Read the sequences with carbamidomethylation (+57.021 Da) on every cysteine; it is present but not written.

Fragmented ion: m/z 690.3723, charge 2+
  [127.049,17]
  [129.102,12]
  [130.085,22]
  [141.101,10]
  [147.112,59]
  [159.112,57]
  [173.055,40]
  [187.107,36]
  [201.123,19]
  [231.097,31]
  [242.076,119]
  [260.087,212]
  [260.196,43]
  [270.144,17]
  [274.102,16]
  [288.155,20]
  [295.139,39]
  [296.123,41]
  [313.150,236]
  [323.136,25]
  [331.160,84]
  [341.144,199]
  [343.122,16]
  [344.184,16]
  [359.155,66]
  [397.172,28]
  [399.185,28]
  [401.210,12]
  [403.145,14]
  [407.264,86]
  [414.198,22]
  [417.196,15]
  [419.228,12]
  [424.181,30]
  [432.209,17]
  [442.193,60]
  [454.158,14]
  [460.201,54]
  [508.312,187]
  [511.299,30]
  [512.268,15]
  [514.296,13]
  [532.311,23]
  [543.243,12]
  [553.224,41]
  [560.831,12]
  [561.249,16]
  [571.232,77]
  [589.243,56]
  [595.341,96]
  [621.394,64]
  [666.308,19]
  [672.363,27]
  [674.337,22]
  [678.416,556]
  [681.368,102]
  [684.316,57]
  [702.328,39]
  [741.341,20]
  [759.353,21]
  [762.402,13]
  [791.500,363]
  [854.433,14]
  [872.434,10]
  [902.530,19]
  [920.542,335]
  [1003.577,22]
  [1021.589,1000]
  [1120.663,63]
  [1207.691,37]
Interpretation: GDSVTEIGITFLK, very high, 99%
PTMs: none | Elemental formula: C62H102N14O21 | Calculated monoisotopic mass: 1378.7344 Da | Matched intensity: 86% | Order not shown by the fragments: G1-D2
Ion assignments: 147.11 = y1, 260.20 = y2, 407.26 = y3, 508.31 = y4, 621.39 = y5, 678.42 = y6, 791.50 = y7, 920.54 = y8, 1021.59 = y9, 511.30 = y9++, 1120.66 = y10, 560.83 = y10++, 1207.69 = y11, 173.06 = b2, 260.09 = b3, 359.16 = b4, 460.20 = b5, 589.24 = b6, 702.33 = b7, 759.35 = b8, 872.43 = b9, 129.10 = y1-H2O, 130.09 = y1-NH3, 902.53 = y8-H2O, 1003.58 = y9-H2O, 595.34 = y11-H2O++, 242.08 = b3-H2O, 341.14 = b4-H2O, 442.19 = b5-H2O, 571.23 = b6-H2O, 684.32 = b7-H2O, 741.34 = b8-H2O, 331.16 = a4, 432.21 = a5, 561.25 = a6, 674.34 = a7, 681.37 = precursor-H2O++, 159.11 = internal SV-CO, 187.11 = internal SV, 201.12 = internal VT, 231.10 = internal TE, 270.14 = internal SVT-H2O, 288.16 = internal SVT, 417.20 = internal SVTE, 419.23 = internal GITF

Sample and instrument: Experimental condition: run type: standard. The fragments were produced by HCD. The peptides are synthetic standards.